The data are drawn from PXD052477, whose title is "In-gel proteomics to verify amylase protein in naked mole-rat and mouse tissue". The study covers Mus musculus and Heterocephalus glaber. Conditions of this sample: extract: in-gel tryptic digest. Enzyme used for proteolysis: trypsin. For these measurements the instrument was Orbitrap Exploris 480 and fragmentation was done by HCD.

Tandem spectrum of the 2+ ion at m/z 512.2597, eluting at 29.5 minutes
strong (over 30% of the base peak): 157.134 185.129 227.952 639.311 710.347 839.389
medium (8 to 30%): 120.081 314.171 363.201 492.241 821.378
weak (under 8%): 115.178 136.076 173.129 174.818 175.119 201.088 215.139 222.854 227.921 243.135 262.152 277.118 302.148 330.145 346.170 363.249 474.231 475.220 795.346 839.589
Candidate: ALEAFETSR (confidence 99%)
Modified residues: none; Chemical formula: C44H70N12O16; Share of listed intensity explained: 86%; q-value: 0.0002; Protein: Sorbitol dehydrogenase (Sord, G5BF71); Species: Heterocephalus glaber; Observed mass: 1022.505 Da; Order not fixed by the main ion series: A1-L2
Matched peaks: y1 (175.119), y2 (262.152), y3 (363.201), y4 (492.241), y5 (639.311), y6 (710.347), y7 (839.389), b2 (185.129), b3 (314.171), y3-NH3 (346.170), y4-H2O (474.231), y4-NH3 (475.220), y7-H2O (821.378), a2 (157.134), internal EA (201.088), internal LE-CO (215.139), internal LE (243.135), internal FE (277.118), immonium F (120.081)